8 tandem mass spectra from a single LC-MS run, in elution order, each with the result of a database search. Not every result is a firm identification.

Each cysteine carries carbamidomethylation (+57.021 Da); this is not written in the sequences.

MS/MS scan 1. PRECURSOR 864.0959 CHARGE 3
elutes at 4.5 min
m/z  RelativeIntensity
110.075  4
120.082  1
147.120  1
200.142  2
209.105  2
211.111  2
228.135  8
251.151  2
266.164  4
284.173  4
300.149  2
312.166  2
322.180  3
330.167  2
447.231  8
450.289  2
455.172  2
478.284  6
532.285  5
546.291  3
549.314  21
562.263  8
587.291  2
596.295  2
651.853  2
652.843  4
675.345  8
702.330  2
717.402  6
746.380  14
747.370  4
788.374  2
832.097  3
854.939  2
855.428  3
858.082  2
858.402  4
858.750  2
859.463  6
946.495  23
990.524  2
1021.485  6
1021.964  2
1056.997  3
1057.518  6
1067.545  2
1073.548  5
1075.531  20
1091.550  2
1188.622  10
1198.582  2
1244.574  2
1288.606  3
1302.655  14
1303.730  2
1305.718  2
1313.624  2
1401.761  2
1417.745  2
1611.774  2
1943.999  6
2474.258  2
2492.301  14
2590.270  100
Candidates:
#1 LNIHAPAFGS[Phospho]TVNLESLALDYHK (85%)
#2 LNIHAPAFGST[Phospho]VNLESLALDYHK (15%)
Monoisotopic mass: 2589.2629 Da | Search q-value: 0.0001
Assignments for the leading candidate: 2590.270: precursor; 946.495: y8; 549.314: b5; 1075.531: y9; 746.380: y6; 1302.655: y11; 1188.622: y10; 562.263: y4; 447.231: y3; 675.345: y5; 228.135: b2; 717.402: b7; 478.284: b4; 1021.485: y18^2; 1057.518: y9-18; 1943.999: y18-98; 859.463: y7; 532.285: b5-17; 284.173: y2; 652.843: b13-98^2; 546.291: b11-98^2; 1056.997: y19^2; 1288.606: b12; 1091.550: b11-98; 858.082: precursor-18^3; 200.142: a2; 1417.745: b14-98; 990.524: b10-98; 209.105: internal HA; 211.111: b2-17; 251.151: internal IH; 330.167: internal LES; 1401.761: y12; 120.082: immonium F

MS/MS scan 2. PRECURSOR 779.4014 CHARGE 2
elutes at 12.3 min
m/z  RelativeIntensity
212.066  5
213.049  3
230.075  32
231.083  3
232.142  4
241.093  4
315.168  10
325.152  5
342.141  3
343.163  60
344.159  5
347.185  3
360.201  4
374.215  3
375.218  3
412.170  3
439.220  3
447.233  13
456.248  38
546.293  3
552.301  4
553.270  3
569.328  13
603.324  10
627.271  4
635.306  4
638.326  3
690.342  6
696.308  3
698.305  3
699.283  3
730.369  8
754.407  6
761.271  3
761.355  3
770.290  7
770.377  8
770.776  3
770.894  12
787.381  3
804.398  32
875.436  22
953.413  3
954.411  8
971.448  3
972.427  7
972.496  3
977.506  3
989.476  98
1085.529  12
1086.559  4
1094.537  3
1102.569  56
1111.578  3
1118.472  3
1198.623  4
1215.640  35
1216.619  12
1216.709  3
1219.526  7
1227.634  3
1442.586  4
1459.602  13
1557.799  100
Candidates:
#1 DNIIINANSGVSGAGR (99%)
Monoisotopic mass: 1556.7907 Da | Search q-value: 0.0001
Assignments: 1557.799: precursor; 989.476: y11; 343.163: b3; 1102.569: y12; 456.248: b4; 1215.640: y13; 230.075: b2; 804.398: y9; 875.436: y10; 569.328: b5; 447.233: y5; 770.894: precursor-17^2; 1085.529: y12-17; 315.168: a3; 603.324: y7; 754.407: b7; 690.342: y8; 212.066: b2-18; 325.152: b3-18; 360.201: y4; 1198.623: b12; 232.142: y2; 552.301: b5-17; 213.049: b2-17; 439.220: b4-17; 546.293: y6; 1111.578: b11; 1094.537: b11-17; 787.381: y9-17

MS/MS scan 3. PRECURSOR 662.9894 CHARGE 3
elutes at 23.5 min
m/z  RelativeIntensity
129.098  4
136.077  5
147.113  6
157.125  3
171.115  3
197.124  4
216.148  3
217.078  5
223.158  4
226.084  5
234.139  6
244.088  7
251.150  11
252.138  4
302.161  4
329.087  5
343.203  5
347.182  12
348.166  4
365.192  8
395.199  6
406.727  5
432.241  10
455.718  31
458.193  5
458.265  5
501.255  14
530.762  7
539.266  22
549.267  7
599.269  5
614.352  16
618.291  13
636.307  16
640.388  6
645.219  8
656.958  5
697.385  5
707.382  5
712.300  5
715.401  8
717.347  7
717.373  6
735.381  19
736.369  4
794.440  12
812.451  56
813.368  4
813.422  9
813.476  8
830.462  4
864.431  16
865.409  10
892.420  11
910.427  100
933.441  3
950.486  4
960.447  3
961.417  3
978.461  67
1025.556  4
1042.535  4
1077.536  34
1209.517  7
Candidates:
#1 HLNPSSVENVPTLS[Phospho]PTSK (98%)
Monoisotopic mass: 1985.9459 Da
Assignments: 910.427: y8; 978.461: b9; 812.451: y8-98; 1077.536: b10; 455.718: y8^2; 539.266: b10^2; 735.381: b7; 636.307: b6; 614.352: y6-98; 864.431: b8; 618.291: b6-18; 347.182: b3-18; 892.420: y8-18; 251.150: b2; 432.241: y4; 365.192: b3; 715.401: y7-98; 549.267: b5; 530.762: b10-17^2; 147.113: y1; 717.373: b7-18; 707.382: a7; 406.727: y8-98^2; 223.158: a2; 348.166: b3-17; 813.368: y7; 1025.556: y10-98; 960.447: b9-18

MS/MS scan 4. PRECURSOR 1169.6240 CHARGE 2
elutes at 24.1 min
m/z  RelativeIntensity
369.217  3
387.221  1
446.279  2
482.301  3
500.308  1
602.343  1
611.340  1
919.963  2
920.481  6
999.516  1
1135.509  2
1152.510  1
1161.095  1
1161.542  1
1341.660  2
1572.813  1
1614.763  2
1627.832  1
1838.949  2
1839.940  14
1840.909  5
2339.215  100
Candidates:
#1 TVVSIPNGPSELAVTEAAWGLAR (60%)
Assignments: 482.301: b5-18; 369.217: b4-18; 1838.949: y18; 919.963: y18^2; 500.308: b5; 1627.832: y16; 387.221: b4; 602.343: y5; 1161.095: precursor-17^2

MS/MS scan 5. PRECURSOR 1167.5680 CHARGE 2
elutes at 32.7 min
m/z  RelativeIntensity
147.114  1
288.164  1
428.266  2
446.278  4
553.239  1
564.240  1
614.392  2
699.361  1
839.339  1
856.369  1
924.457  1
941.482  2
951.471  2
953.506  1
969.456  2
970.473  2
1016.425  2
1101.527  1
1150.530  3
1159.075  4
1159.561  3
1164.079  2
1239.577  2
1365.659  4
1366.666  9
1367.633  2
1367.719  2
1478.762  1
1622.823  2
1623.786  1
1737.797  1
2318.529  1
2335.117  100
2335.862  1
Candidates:
#1 APEWLDGSLPGDYGFDPLSLGK (60%)
Assignments: 1159.075: precursor-17^2; 1365.659: y13; 614.392: y6; 951.471: b9-18; 1622.823: y16; 969.456: b9; 941.482: a9; 147.114: y1; 856.369: b8; 1478.762: y14

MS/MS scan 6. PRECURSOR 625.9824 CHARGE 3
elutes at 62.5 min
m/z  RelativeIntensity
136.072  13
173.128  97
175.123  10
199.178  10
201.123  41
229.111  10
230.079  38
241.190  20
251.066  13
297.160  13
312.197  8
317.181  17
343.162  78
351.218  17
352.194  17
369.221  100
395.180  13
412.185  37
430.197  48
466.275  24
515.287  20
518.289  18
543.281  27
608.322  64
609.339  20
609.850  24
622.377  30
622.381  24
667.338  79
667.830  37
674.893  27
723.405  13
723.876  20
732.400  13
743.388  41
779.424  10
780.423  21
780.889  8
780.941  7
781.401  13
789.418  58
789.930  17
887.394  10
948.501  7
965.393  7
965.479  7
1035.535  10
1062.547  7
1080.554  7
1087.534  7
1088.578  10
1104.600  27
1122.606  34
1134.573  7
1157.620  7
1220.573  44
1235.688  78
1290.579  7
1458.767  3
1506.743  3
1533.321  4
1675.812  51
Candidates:
#1 SLNDIISSGLSS[Phospho]PRPPR (65%)
#2 SLNDIISSGLS[Phospho]SPRPPR (15%)
#3 SLNDIISS[Phospho]GLSSPRPPR (10%)
#4 SINDIISS[Phospho]GLSSPRPPR (10%)
Assignments for the leading candidate: 369.221: y3; 173.128: a2; 667.338: y12^2; 1235.688: y12-98; 343.162: internal LND; 789.418: y15-98^2; 1675.812: y15; 430.197: b4; 1220.573: y11; 201.123: b2; 743.388: b7; 230.079: internal ND; 412.185: b4-18; 1122.606: y11-98; 622.377: y5; 543.281: b5; 674.893: y13-98^2; 723.876: y13^2; 518.289: y10-98^2; 352.194: y3-17; 297.160: b3-18; 732.400: y14-98^2; 781.401: y14^2

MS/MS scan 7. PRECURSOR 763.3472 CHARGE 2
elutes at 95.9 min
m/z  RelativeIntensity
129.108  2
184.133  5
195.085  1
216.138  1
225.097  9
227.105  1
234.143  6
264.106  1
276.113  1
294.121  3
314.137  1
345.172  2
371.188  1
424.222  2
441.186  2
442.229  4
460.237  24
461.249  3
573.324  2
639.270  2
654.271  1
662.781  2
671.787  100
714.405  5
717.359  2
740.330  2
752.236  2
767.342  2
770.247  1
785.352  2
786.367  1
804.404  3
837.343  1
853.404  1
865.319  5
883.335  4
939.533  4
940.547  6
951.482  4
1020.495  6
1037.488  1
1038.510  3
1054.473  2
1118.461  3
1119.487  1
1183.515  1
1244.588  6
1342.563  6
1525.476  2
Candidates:
#1 AAAEESNLTVES[Phospho]PK (75%)
#2 AAAEESNLT[Phospho]VESPK (15%)
Assignments for the leading candidate: 442.229: y4-98; 740.330: y6; 639.270: y5; 1054.473: y9; 853.404: y7; 1183.515: y10; 786.367: b8

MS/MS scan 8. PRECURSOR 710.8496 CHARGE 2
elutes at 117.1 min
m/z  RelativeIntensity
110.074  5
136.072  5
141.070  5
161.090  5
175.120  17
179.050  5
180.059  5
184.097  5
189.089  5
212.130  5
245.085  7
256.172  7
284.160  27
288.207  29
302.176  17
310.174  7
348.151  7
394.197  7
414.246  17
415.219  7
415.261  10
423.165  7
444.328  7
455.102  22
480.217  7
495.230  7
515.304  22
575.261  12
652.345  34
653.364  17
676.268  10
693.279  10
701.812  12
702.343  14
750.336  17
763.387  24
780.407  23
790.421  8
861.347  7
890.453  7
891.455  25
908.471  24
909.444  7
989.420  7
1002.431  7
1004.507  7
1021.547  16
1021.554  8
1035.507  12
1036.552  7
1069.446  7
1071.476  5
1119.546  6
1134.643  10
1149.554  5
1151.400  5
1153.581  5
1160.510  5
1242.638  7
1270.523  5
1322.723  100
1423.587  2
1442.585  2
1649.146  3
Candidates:
#1 TSILQQHTGS[Phospho]LR (95%)
#2 TSILQQHT[Phospho]GSLR (5%)
Monoisotopic mass: 1419.6871 Da
Assignments for the leading candidate: 288.207: y2; 284.160: b3-18; 515.304: y5-98; 414.246: y4-98; 175.120: y1; 302.176: b3; 653.364: b6-18; 750.336: y6; 702.343: precursor-17^2; 415.261: b4; 1134.643: y10-98; 1119.546: y9; 110.074: immonium H; 189.089: b2

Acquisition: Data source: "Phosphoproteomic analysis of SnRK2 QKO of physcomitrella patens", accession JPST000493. The study looks for phosphoproteins that act downstream of SnRK2 protein kinases in abscisic acid (ABA) signalling in the moss Physcomitrella patens. Phosphoproteomes of a SnRK2 quadruple knockout mutant were measured by label-free LC-MS/MS, presumably alongside wild type. Conditions of this sample: organism: Physcomitrella patens. Protein cleavage by trypsin. Spectra from TripleTOF 5600.